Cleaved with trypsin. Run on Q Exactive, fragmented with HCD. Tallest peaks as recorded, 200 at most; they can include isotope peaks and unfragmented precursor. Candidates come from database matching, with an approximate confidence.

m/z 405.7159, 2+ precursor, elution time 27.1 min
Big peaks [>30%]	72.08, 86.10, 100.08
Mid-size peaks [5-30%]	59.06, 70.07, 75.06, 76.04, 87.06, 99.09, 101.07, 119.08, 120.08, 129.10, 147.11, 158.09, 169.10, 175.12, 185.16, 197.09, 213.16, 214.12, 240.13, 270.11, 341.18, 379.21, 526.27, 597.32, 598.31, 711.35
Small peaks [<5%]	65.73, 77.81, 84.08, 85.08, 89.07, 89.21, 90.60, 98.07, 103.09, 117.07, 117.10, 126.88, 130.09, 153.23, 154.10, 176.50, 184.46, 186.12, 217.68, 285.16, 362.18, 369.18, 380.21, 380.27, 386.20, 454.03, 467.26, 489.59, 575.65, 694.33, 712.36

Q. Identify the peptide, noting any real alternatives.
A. VNAFGFR
Certainty: 0.99
Runners-up: -

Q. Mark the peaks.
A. 72.08 = immonium V; 87.06 = immonium N; 120.08 = immonium F; 158.09 = y1-NH3; 175.12 = y1; 186.12 = a2; 197.09 = b2-NH3; 214.12 = b2; 285.16 = b3; 362.18 = y3-NH3; 379.21 = y3; 380.21 = y3 isotope; 526.27 = y4; 597.32 = y5; 694.33 = y6-NH3; 711.35 = y6; 712.36 = y6 isotope

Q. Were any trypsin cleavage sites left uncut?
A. None.